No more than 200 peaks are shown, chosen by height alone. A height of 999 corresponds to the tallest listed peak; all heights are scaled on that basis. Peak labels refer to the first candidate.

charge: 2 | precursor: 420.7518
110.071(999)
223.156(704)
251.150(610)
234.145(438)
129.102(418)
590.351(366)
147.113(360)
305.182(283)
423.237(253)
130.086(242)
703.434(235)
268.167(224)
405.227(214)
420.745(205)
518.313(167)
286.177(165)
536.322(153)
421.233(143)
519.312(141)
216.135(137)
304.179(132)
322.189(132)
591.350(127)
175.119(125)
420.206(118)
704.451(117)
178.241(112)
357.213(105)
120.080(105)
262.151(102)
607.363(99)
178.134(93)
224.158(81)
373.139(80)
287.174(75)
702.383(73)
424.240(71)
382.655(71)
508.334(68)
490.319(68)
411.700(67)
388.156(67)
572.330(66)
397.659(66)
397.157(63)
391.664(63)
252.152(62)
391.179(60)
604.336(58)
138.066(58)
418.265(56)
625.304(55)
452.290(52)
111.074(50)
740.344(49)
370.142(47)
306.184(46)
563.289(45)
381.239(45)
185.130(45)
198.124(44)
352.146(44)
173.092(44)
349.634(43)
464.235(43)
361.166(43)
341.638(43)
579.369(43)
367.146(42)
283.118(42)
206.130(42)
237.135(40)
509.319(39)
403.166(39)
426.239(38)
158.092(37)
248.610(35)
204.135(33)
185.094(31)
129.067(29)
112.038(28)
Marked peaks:
110.071: H immonium
111.074: H immonium isotope
129.102: y1-H2O
130.086: y1-NH3
147.113: y1
173.092: int AT
185.130: int LA
216.135: y2-H2O
223.156: a2
224.158: a2 isotope
234.145: y2
251.150: b2
252.152: b2 isotope
268.167: int LAT-H2O
286.177: int LAT
287.174: y3-H2O
304.179: b6 2+
305.182: y3
306.184: y3 isotope
322.189: b3
357.213: int ATIA
405.227: b4-H2O
418.265: y4
423.237: b4
424.240: b4 isotope
518.313: b5-H2O
536.322: b5
572.330: y6-H2O
590.351: y6
591.350: y6 isotope
607.363: b6
703.434: y7
Matches: {"HLATIASK": "almost certain"}
PTMs: none
Elemental formula: C37H65N11O11
Calculated monoisotopic mass: 839.4865 Da
Precursor error: +3.0 ppm
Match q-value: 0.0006
Order taken from the database: none

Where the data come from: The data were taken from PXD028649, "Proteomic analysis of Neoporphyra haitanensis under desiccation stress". The biological material was derived from Pyropia haitanensis. The sample: material: thalli; treatment: hydrated (control). The digestion used trypsin. Fragment spectra were generated by HCD and measured on Orbitrap Fusion Lumos.